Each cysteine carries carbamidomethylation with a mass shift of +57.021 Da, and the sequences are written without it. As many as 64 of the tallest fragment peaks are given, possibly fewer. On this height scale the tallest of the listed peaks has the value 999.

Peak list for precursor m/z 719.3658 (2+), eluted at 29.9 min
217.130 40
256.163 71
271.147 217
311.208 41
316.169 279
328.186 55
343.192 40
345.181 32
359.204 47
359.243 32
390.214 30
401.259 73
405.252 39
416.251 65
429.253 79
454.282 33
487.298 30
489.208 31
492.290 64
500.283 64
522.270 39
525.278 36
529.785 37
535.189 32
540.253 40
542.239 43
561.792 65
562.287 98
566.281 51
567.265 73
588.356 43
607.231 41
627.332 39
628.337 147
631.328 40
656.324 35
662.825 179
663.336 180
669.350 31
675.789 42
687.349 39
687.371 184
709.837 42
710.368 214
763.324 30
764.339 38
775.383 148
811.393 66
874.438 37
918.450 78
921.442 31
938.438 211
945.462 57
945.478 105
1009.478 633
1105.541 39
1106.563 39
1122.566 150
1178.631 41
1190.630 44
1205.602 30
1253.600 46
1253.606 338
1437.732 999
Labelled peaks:
| m/z | ion |
|---|---|
| 316.169 | b3 |
| 401.259 | a4 |
| 429.253 | b4 |
| 500.283 | b5 |
| 529.785 | y10-CH4SO++ |
| 561.792 | y10++ |
| 628.337 | y6 |
| 662.825 | y12++ |
| 710.368 | precursor-H2O++ |
| 775.383 | y7 |
| 874.438 | y8-CH4SO |
| 938.438 | y8 |
| 945.478 | y9-CH4SO |
| 1009.478 | y9 |
| 1105.541 | y10-NH3 |
| 1122.566 | y10 |
| 1253.600 | y11 |
| 1437.732 | precursor |
Proposed peptides: {"IAMIAYM[Oxidation]HSLGSK": "confident, 99%"}
Modified residues: oxidation on M7
Matched intensity: 56%
Bond coverage: 7 of 12
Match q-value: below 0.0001
Organism: Caulobacter vibrioides

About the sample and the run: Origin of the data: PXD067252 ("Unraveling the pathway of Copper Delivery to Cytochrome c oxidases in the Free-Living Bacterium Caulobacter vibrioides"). Organism: Caulobacter vibrioides NA1000. Sample details: strain: NA1000; material: whole cells. Proteolysis: trypsin. The instrument in this experiment was timsTOF Pro.